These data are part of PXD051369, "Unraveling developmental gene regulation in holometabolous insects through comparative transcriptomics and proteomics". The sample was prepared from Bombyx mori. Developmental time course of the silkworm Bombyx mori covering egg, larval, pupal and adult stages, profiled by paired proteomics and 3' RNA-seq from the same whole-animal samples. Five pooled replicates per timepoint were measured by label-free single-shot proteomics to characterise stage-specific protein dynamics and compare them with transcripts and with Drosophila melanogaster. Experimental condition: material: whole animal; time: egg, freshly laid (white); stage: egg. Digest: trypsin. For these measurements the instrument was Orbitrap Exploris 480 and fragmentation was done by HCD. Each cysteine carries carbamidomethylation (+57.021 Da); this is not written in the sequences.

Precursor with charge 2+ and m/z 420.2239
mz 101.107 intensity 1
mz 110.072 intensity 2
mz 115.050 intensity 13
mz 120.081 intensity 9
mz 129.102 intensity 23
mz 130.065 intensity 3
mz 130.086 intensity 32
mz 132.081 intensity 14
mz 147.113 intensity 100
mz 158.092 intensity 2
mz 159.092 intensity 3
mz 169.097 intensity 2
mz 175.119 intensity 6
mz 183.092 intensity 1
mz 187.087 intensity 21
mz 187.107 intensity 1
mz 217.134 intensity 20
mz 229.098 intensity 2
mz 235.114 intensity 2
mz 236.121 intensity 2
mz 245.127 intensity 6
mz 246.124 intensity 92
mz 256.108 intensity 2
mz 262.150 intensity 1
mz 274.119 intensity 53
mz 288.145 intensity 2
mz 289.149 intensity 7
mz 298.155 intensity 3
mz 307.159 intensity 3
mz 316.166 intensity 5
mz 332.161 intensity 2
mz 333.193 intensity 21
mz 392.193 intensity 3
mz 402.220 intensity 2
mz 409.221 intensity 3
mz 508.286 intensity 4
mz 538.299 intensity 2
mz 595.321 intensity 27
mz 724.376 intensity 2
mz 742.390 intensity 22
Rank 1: PFSVFSR
P(correct): 99%
Modifications: none
Chemical formula: C40H58N10O10
Bonds covered: 6 of 6
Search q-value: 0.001
Specificity: one end was not made by the enzyme
Annotation:
mz 101.107 intensity 1 = none
mz 110.072 intensity 2 = none
mz 115.050 intensity 13 = none
mz 120.081 intensity 9 = imm(F)
mz 129.102 intensity 23 = none
mz 130.065 intensity 3 = none
mz 130.086 intensity 32 = none
mz 132.081 intensity 14 = none
mz 147.113 intensity 100 = none
mz 158.092 intensity 2 = y1-NH3+
mz 159.092 intensity 3 = none
mz 169.097 intensity 2 = none
mz 175.119 intensity 6 = y1+
mz 183.092 intensity 1 = none
mz 187.087 intensity 21 = none
mz 187.107 intensity 1 = none
mz 217.134 intensity 20 = a2+
mz 229.098 intensity 2 = none
mz 235.114 intensity 2 = none
mz 236.121 intensity 2 = none
mz 245.127 intensity 6 = b2+
mz 246.124 intensity 92 = none
mz 256.108 intensity 2 = none
mz 262.150 intensity 1 = y2+
mz 274.119 intensity 53 = none
mz 288.145 intensity 2 = none
mz 289.149 intensity 7 = none
mz 298.155 intensity 3 = none
mz 307.159 intensity 3 = none
mz 316.166 intensity 5 = none
mz 332.161 intensity 2 = b3+
mz 333.193 intensity 21 = none
mz 392.193 intensity 3 = y3-NH3+
mz 402.220 intensity 2 = none
mz 409.221 intensity 3 = y3+
mz 508.286 intensity 4 = y4+
mz 538.299 intensity 2 = none
mz 595.321 intensity 27 = y5+
mz 724.376 intensity 2 = y6-H2O+
mz 742.390 intensity 22 = y6+